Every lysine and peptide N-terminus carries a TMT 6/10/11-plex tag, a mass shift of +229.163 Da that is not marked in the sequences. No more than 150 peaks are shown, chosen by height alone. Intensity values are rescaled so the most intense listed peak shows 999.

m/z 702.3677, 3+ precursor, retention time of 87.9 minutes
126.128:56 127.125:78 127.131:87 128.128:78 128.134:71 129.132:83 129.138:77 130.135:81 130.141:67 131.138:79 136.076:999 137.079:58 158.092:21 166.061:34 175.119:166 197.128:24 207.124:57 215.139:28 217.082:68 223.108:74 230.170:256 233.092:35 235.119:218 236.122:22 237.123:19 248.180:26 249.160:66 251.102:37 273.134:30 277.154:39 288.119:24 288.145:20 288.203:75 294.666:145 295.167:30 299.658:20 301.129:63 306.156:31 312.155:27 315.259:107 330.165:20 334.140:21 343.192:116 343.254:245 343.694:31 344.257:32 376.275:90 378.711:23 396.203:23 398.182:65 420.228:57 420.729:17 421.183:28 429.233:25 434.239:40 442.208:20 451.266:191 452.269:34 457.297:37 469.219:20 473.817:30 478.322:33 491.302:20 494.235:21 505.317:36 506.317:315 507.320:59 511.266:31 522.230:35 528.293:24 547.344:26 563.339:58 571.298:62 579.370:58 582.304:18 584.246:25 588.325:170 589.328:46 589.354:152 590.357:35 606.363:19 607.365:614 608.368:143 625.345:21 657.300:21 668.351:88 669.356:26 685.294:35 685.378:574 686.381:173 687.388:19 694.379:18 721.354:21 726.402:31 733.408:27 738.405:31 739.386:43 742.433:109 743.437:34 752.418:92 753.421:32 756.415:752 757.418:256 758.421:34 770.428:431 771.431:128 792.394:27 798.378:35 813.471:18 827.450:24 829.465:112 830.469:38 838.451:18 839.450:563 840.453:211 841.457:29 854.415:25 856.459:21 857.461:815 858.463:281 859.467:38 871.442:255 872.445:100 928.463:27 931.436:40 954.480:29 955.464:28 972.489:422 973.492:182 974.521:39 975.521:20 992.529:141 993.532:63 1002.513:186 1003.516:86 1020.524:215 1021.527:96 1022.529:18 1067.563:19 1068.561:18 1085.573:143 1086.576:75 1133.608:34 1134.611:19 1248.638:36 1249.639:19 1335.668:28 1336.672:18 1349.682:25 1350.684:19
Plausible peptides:
1. IYTYSYLTDAPHYLR (prob. 0.99)
PTMs: only the fixed ones
Elemental formula: C97[13C]4H146N21[15N]O27
Calculated monoisotopic mass: 2104.0832 Da
Precursor error: -0.9 ppm
Matched intensity: 91%
Bonds covered: 14 of 14
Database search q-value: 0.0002
Observed mass: 2104.081 Da
Peak labels:
Y immonium: 136.076
b5: 857.461
y6: 756.415
b3: 607.365
y5: 685.378
b5-H2O: 839.450
b4: 770.428
y8: 972.489
b2: 506.317
b5 M+1: 858.463
y6 M+1: 757.418
whole tag: 230.170
y7: 871.442
b1: 343.254
internal PH: 235.119
b6: 1020.524
b5-H2O M+1: 840.453
y3: 451.266
b6-H2O: 1002.513
y8 M+1: 973.492
y5 M+1: 686.381
y4: 588.325
y1: 175.119
b3-H2O: 589.354
y4++: 294.666
b3 M+1: 608.368
y9: 1085.573
a6: 992.529
b4 M+1: 771.431
y5++: 343.192
a5: 829.465
a4: 742.433
a1: 315.259
y7 M+1: 872.445
b6 M+1: 1021.527
b4-H2O: 752.418
reporter ion: 127.131
b6-H2O M+1: 1003.516
reporter ion: 129.132
reporter ion: 130.135
reporter ion: 131.138
reporter ion: 128.128
reporter ion: 127.125
reporter ion: 129.138
y2: 288.203
y9 M+1: 1086.576
internal YS-CO: 223.108
reporter ion: 128.134
internal TD: 217.082
reporter ion: 130.141
internal YL-CO: 249.160
internal PHY: 398.182
a6 M+1: 993.532
internal HY: 301.129
y4-NH3: 571.298
b2 M+1: 507.320
a3: 579.370
Y immonium M+1: 137.079
internal PH-CO: 207.124
reporter ion: 126.128
y4 M+1: 589.328
y6-NH3: 739.386
y3-NH3: 434.239
internal YL: 277.154
b5 M+2: 859.467
a5 M+1: 830.469
internal YS: 251.102
y10: 1248.638
internal YS-H2O: 233.092
b3-H2O M+1: 590.357
y6 M+2: 758.421
a4 M+1: 743.437
y3 M+1: 452.269
b7: 1133.608
a2: 478.322
b1 M+1: 344.257
b4-H2O M+1: 753.421
y5++ M+1: 343.694
internal PHYL: 511.266
internal APH: 306.156
internal HY-CO: 273.134
y4++ M+1: 295.167
y8-H2O: 954.480
b5-H2O M+2: 841.457
internal DAPH: 421.183
internal LT: 215.139
y8-NH3: 955.464
y11: 1335.668
internal LTD-H2O: 312.155
b9: 1349.682
y7-NH3: 854.415
internal TDA: 288.119
internal LT-H2O: 197.128
y6++: 378.711
internal PH M+1: 236.122
y1-NH3: 158.092
internal LTD: 330.165
internal APHY: 469.219
y9-H2O: 1067.563
b9 M+1: 1350.684
b7 M+1: 1134.611
y5 M+2: 687.388
y10 M+1: 1249.639
y11 M+1: 1336.672
y9-H2O M+1: 1068.561
b6 M+2: 1022.529

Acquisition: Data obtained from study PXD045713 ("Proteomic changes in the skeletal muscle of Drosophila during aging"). Sample organism: Drosophila melanogaster. The sample: run type: fraction series; strain: w1118; material: thorax (skeletal muscle), male; mixed conditions: age 1 week and 8 weeks; fraction: 8. Cleaved with trypsin. Fragmentation was carried out by HCD, with Orbitrap Fusion as the instrument.